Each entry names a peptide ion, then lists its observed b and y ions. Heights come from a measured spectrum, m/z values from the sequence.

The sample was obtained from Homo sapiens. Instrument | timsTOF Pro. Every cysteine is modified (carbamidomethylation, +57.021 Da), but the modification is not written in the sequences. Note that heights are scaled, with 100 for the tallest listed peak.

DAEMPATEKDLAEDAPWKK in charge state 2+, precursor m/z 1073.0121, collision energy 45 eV
316.114  72 (b3); 447.154  38 (b4); 461.287  11 (y3); 544.207  35 (b5); 558.340  64 (y4); 629.377  100 (y5); 716.292  12 (b7); 744.404  23 (y6);
845.335  56 (b8); 873.446  11 (y7); 944.484  84 (y8); 1057.568  64 (y9); 1088.456  22 (b10); 1201.541  12 (b11); 1272.578  65 (b12); 1401.620  51 (b13);
1516.647  11 (b14); 1587.684  37 (b15)

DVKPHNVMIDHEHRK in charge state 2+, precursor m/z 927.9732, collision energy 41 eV
303.214  37 (y2); 440.273  66 (y3); 577.309  91 (b5); 706.374  100 (y5); 790.421  63 (b7); 1065.526  63 (y8); 1149.572  33 (b10); 1164.594  60 (y9);
1278.637  30 (y10); 1415.696  33 (y11); 1512.749  69 (y12)

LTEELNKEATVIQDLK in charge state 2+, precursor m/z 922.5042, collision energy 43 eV
260.197  82 (y2); 344.182  39 (b3); 375.224  55 (y3); 473.224  34 (b4); 503.282  28 (y4); 586.308  16 (b5); 616.366  100 (y5); 700.351  36 (b6);
715.435  18 (y6); 828.446  24 (b7); 887.520  28 (y8); 957.489  39 (b8); 1016.562  37 (y9); 1028.526  8 (b9); 1129.573  23 (b10); 1144.657  28 (y10);
1228.642  61 (b11); 1258.700  16 (y11); 1341.726  8 (b12); 1469.785  24 (b13); 1584.812  29 (b14)

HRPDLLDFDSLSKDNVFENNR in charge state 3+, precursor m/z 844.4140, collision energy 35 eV
289.162  81 (y2); 497.759  82 (b8^2); 532.247  26 (y4); 555.272  100 (b9^2); 598.788  72 (b10^2); 679.316  35 (y5); 711.852  51 (y12^2); 732.415  31 (b6);
820.407  99 (b14^2); 842.900  32 (y14^2); 847.442  13 (b7); 892.427  50 (y7); 926.963  13 (b16^2); 1007.454  14 (y8); 1119.537  38 (y19^2); 1135.549  37 (y9)

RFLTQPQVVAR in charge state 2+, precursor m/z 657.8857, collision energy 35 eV
345.224  40 (y3); 417.261  36 (b3); 444.293  100 (y4); 518.309  100 (b4); 572.352  31 (y5); 646.367  14 (b5); 669.404  51 (y6); 797.463  51 (y7);
871.478  13 (b7); 898.510  53 (y8); 970.547  28 (b8); 1011.595  31 (y9); 1140.652  13 (b10)

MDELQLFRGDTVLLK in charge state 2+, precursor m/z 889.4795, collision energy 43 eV
247.075  47 (b2); 260.197  93 (y2); 373.281  100 (y3); 376.117  85 (b3); 489.201  50 (b4); 573.397  59 (y5); 617.260  85 (b5); 688.424  44 (y6);
730.344  99 (b6); 745.445  15 (y7); 877.412  51 (b7); 901.547  12 (y8); 1048.615  30 (y9); 1161.699  59 (y10); 1205.562  12 (b10); 1306.610  28 (b11);
1405.678  64 (b12); 1518.762  27 (b13); 1631.846  12 (b14)

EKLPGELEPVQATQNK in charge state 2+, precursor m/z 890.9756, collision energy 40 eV
258.145  20 (b2); 261.156  82 (y2); 371.229  100 (b3); 389.214  33 (y3); 468.282  71 (b4); 490.262  44 (y4); 525.303  50 (b5); 561.299  35 (y5);
654.346  51 (b6); 689.358  57 (y6); 767.430  21 (b7); 788.426  52 (y7); 885.479  95 (y8); 896.472  65 (b8); 1014.521  57 (y9); 1092.594  45 (b10);
1127.605  11 (y10); 1313.670  22 (y12); 1392.737  26 (b13); 1410.722  46 (y13); 1520.796  10 (b14)

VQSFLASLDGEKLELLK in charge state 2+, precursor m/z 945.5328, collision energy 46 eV
228.134  21 (b2); 260.197  91 (y2); 315.166  69 (b3); 373.281  19 (y3); 462.235  100 (b4); 502.324  38 (y4); 575.319  47 (b5); 615.408  69 (y5);
646.356  20 (b6); 733.388  21 (b7); 743.503  50 (y6); 846.472  19 (b8); 872.545  9 (y7); 929.567  8 (y8); 961.499  9 (b9); 1044.594  45 (y9);
1157.678  31 (y10); 1244.710  21 (y11); 1315.747  63 (y12); 1428.831  31 (y13)

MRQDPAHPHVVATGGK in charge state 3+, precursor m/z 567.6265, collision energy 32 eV
288.149  11 (b2); 362.203  51 (y4); 418.695  50 (b7^2); 433.241  29 (y5); 433.248  33 (y9^2); 531.234  100 (b4); 532.309  67 (y6); 535.751  69 (b9^2);
585.285  42 (b10^2); 631.377  41 (y7); 634.819  44 (b11^2); 643.336  29 (y13^2); 670.338  62 (b12^2); 699.324  26 (b6); 768.436  34 (y8); 836.383  50 (b7)

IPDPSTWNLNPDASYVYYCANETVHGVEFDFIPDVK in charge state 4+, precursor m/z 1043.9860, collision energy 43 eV
246.181  31 (y2); 458.261  73 (y4); 510.256  23 (b5); 571.345  50 (y5); 611.304  29 (b6); 701.854  33 (y12^2); 718.413  10 (y6); 797.383  51 (b7);
801.912  40 (y14^2); 866.433  10 (y15^2); 911.426  21 (b8); 923.455  29 (y16^2); 980.509  21 (y8); 1024.510  44 (b9); 1038.988  85 (y18^2); 1109.551  37 (y9);
1120.520  23 (y19^2); 1138.553  11 (b10); 1202.052  100 (y20^2); 1235.605  29 (b11); 1251.586  93 (y21^2); 1265.641  64 (y11); 1333.118  65 (y22^2); 1376.634  10 (y23^2);
1421.670  20 (b13); 1483.159  10 (b26^2); 1508.702  29 (b14); 1518.192  52 (y26^2); 1575.214  26 (y27^2)

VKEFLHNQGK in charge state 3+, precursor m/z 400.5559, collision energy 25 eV
332.193  100 (y3); 348.693  68 (y6^2); 357.213  19 (b3); 422.227  61 (y7^2); 446.236  92 (y4); 486.749  40 (y8^2); 550.796  60 (y9^2); 583.295  72 (y5);
696.379  29 (y6); 843.447  13 (y7); 972.490  69 (y8)

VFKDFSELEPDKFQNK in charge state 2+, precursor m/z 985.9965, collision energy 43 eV
389.214  24 (y3); 490.266  100 (b4); 536.283  67 (y4); 637.334  46 (b5); 664.378  26 (y5); 724.366  56 (b6); 853.409  36 (b7); 876.457  42 (y7);
966.493  74 (b8); 1005.500  40 (y8); 1095.536  34 (b9); 1118.584  11 (y9); 1247.627  36 (y10); 1334.659  59 (y11)

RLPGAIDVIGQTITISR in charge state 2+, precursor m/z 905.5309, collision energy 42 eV
270.192  70 (b2); 495.304  15 (b5); 608.388  25 (b6); 723.415  100 (b7); 822.483  34 (b8); 935.567  62 (b9); 988.579  13 (y9); 1087.647  73 (y10);
1120.647  18 (b11); 1202.674  14 (y11); 1221.695  13 (b12); 1653.953  35 (y16)

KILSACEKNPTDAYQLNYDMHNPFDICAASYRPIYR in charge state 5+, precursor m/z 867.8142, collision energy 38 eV
355.270  72 (b3); 465.758  28 (b8^2); 513.340  63 (b5); 522.779  56 (b9^2); 548.319  39 (y4); 548.799  36 (y9^2); 571.305  41 (b10^2); 621.829  49 (b11^2);
628.814  41 (y10^2); 679.343  68 (b12^2); 685.356  71 (y11^2); 714.861  68 (b13^2); 742.869  39 (y12^2); 796.393  33 (b14^2); 802.413  46 (b7); 816.404  35 (y13^2);
860.422  45 (b15^2); 864.930  100 (y14^2); 867.484  41 (y6); 916.964  32 (b16^2); 921.951  42 (y15^2); 930.508  9 (b8); 973.986  28 (b17^2); 990.481  93 (y16^2);
1025.553  50 (y8); 1044.551  41 (b9); 1056.001  23 (y17^2); 1113.031  23 (b19^2); 1113.515  24 (y18^2); 1178.551  32 (b20^2); 1195.046  66 (y19^2); 1247.080  32 (b21^2);
1252.068  35 (y20^2); 1372.639  34 (y22^2); 1591.778  20 (b14)